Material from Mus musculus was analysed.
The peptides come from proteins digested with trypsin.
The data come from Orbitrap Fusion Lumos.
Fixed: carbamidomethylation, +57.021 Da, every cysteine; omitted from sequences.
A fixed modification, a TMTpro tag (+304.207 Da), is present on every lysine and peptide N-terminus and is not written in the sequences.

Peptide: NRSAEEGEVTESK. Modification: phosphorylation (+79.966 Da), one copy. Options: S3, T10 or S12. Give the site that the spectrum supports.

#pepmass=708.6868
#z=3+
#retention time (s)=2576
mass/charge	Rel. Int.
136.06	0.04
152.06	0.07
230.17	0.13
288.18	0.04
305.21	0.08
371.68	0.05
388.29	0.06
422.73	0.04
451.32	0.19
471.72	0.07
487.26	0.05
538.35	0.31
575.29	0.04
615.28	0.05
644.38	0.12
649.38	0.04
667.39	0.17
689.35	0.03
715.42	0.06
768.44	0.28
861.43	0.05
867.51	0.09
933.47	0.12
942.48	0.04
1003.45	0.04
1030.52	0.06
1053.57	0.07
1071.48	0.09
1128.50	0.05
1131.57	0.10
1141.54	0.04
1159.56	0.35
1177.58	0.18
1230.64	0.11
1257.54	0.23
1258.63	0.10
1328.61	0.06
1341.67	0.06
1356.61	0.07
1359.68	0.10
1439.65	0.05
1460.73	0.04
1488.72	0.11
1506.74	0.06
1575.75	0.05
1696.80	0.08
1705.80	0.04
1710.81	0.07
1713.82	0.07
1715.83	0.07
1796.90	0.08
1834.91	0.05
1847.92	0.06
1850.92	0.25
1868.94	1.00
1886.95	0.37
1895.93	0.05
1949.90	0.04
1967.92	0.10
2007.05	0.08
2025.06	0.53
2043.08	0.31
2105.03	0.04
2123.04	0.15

The location is S3: NRS[+79.9663]AEEGEVTESK. The observation of y4 at 768.44, b6 at 1071.48 and b8 at 1257.54 is consistent with S3 and inconsistent with T10. Fits S3, not S12: y2 at 538.35, y4 at 768.44 and b8 at 1257.54.

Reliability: near certain
Explained peaks: 451.32 -> y1 | 538.35 -> y2 | 667.39 -> y3 | 768.44 -> y4 | 867.51 -> y5 | 1053.57 -> y7 | 1705.80 -> y12 | 288.18 -> b2^2 | 371.68 -> b3^2 | 471.72 -> b5^2 | 1071.48 -> b6 | 1128.50 -> b7 | 1257.54 -> b8 | 1356.61 -> b9 | 649.38 -> y3-H2O | 644.38 -> b3-H3PO4 | 715.42 -> b4-H3PO4 | 422.73 -> b5-H3PO4^2 | 487.26 -> b6-H3PO4^2 | 1030.52 -> b7-H3PO4 | 1159.56 -> b8-H3PO4 | 1258.63 -> b9-H3PO4 | 1359.68 -> b10-H3PO4 | 1439.65 -> b10-H2O | 1488.72 -> b11-H3PO4 | 1575.75 -> b12-H3PO4 | 1328.61 -> a9 | 305.21 -> cleaved tag